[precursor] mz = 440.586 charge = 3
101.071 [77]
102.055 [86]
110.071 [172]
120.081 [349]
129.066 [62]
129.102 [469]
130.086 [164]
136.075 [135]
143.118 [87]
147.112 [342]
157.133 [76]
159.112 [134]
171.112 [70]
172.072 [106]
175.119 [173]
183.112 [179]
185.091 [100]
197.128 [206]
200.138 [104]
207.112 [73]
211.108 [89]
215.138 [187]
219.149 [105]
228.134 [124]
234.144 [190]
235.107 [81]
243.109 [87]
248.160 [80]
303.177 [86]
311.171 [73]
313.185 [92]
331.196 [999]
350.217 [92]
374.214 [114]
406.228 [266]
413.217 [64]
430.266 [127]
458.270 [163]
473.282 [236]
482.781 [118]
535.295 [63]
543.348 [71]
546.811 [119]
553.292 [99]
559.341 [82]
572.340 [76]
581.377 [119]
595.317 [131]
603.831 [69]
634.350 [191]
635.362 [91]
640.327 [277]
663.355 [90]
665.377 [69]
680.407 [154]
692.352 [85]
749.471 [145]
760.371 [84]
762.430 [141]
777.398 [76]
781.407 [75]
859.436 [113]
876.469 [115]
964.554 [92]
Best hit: INGAGNIHLVPSK [near certain]
Modifications: none; Chemical formula: C58H98N18O17; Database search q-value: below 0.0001; Order not shown by the fragments: G3-A4, N6-I7
Identified fragments: 110.07 is imm. H, 129.10 is y1-H2O, 130.09 is y1-NH3, 147.11 is y1, 200.14 is a2, 211.11 is b2-NH3, 228.13 is b2, 234.14 is y2, 243.11 is internal NGA, 313.19 is y3-H2O, 331.20 is y3, 350.22 is internal HLV, 413.22 is b5, 430.27 is y4, 482.78 is y9^2, 535.30 is b11-NH3^2, 543.35 is y5, 546.81 is y11^2, 595.32 is y12-NH3^2, 603.83 is y12^2, 680.41 is y6, 760.37 is b8-NH3, 777.40 is b8, 964.55 is y9

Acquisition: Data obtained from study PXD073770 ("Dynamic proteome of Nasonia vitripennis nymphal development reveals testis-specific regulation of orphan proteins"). Source organism: Nasonia vitripennis. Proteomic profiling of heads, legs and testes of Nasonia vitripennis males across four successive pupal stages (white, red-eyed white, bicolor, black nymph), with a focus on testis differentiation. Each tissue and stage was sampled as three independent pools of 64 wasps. Proteolysis was carried out with trypsin. Measured on Q Exactive HF.